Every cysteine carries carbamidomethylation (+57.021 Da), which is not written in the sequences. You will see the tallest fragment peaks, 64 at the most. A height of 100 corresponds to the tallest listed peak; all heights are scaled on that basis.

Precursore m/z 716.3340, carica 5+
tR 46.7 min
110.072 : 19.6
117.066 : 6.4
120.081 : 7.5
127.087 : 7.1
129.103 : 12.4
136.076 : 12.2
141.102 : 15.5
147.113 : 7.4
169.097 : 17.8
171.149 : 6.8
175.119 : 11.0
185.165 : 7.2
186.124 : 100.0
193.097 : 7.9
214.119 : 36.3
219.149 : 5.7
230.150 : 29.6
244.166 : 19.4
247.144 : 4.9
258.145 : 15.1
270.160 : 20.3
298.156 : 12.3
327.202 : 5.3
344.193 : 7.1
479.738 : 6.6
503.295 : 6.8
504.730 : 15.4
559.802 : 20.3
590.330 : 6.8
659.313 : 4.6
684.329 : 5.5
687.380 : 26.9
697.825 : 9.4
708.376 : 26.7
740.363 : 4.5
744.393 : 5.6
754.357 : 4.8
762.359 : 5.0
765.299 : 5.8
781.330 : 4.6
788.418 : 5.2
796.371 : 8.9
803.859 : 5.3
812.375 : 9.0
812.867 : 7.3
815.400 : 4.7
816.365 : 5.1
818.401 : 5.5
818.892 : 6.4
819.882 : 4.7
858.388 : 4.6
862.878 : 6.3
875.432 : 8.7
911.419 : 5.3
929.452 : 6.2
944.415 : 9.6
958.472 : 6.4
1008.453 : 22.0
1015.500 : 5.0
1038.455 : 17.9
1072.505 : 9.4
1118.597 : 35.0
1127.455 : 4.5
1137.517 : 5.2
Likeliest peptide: ASFITGQSVDVDGGRSLYTHSYEVPDHDNWPK
Confidence in the match: 90%
Lower-ranked matches: none
PTMs: none; Chemical formula: C158H229N43O53; Mass error: -5.9 ppm; Matched intensity: 21%; Organism: Homo sapiens; Measured neutral mass: 3576.634 Da
What each peak is: 147.11 [y1], 244.17 [y2], 659.31 [y5], 796.37 [y6], 1008.45 [y8], 504.73 [y8(2+)], 812.38 [y13(2+)], 862.88 [y14(2+)], 944.42 [y15(2+)], 129.10 [y1-H2O], 803.86 [y13-NH3(2+)], 110.07 [imm. H], 120.08 [imm. F], 136.08 [imm. Y]

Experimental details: The sample material stems from Homo sapiens. Sample conditions: material: liver tissue; method: LC-MS/MS, Q Exactive HF. Fragmentation was done with HCD.